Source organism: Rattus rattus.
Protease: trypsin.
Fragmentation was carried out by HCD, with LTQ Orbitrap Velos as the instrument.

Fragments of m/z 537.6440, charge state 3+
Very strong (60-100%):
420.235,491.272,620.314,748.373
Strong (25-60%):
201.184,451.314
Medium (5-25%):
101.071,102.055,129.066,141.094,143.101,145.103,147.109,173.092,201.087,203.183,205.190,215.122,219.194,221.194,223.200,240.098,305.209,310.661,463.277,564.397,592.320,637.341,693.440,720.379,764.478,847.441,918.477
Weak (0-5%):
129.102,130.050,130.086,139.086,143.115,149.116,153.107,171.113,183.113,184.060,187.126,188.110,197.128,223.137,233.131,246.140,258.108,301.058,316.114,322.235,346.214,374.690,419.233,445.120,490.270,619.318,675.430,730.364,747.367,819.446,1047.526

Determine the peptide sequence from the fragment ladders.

Neutral mass 1609.910 Da (precursor m/z 537.6440, 3+).

The y-ion series, read from the C-terminus, with a start of 19.018 (water plus a proton):
y1 451.314: +432.296 = K(+304.21)
y2 564.397: +113.083 = L/I
y3 693.440: +129.043 = E
y4 764.478: +71.038 = A
Between the last y ion and the whole peptide (MH+): 846.44 = a stretch of undetermined residues

b ions: N-terminus first, starting mass one proton (1.007):
b1 420.235: +419.228 = D with the terminal +304.21
b2 491.272: +71.037 = A
b3 620.314: +129.042 = E
b4 748.373: +128.059 = Q
b5 847.441: +99.068 = V
b6 918.477: +71.036 = A
b7 1047.526: +129.049 = E
Subtract the last b ion from the whole peptide (MH+, less water): 545.38 = a mass that would fit K(+304.21) + L/I

matched_peptide = (itraq8)-DAEQVAELK(itraq8); calculated_mass = 1609.914 Da. The masses do not tell L from I, so that choice is not read from the ladders.

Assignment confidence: 99%
Fragment ions: [(101.071, "immonium Q"), (102.055, "immonium E"), (143.115, "internal VA-CO"), (171.113, "internal VA"), (173.092, "internal AE-CO"), (201.087, "internal AE"), (240.098, "internal EQ-H2O"), (258.108, "internal EQ"), (305.209, "tag ion"), (420.235, "b1"), (451.314, "y1"), (463.277, "a2"), (491.272, "b2"), (564.397, "y2"), (592.320, "a3"), (620.314, "b3"), (675.430, "y3-H2O"), (693.440, "y3"), (720.379, "a4"), (730.364, "b4-H2O"), (748.373, "b4"), (764.478, "y4"), (819.446, "a5"), (847.441, "b5"), (918.477, "b6"), (1047.526, "b7")]